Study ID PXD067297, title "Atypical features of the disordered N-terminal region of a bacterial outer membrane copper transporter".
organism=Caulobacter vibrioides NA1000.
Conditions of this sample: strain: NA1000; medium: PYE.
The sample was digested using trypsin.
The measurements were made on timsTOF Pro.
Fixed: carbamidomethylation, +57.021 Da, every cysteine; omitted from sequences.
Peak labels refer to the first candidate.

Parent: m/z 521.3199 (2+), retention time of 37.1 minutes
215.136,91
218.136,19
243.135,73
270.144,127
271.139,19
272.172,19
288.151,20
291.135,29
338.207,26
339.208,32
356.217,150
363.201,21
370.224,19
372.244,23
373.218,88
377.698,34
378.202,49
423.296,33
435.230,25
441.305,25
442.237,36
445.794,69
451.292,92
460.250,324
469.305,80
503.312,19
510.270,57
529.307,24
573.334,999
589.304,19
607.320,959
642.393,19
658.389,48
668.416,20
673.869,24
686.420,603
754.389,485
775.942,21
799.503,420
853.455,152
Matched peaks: 272.172 y2 +PR | 373.218 y3 +T | 460.250 y4 +S | 573.334 y5 +I | 686.420 y6 +I | 799.503 y7 +L | 243.135 b2 +EI | 356.217 b3 +L | 469.305 b4 +I | 442.237 y4-H2O | 668.416 y6-H2O | 338.207 b3-H2O | 451.292 b4-H2O | 215.136 a2 | 441.305 a4
Rank 1: EILIISTPR
Confidence: firm, 99%
Modifications: none; Error: +2.2 ppm; Share of listed intensity explained: 57%; Source protein: Glucose-1-phosphate thymidylyltransferase (CCNA_01199, A0A0H3C7C7); Position in protein: 48-56; Species: Caulobacter vibrioides; Residues whose order the peaks leave open: E1-I2, P8-R9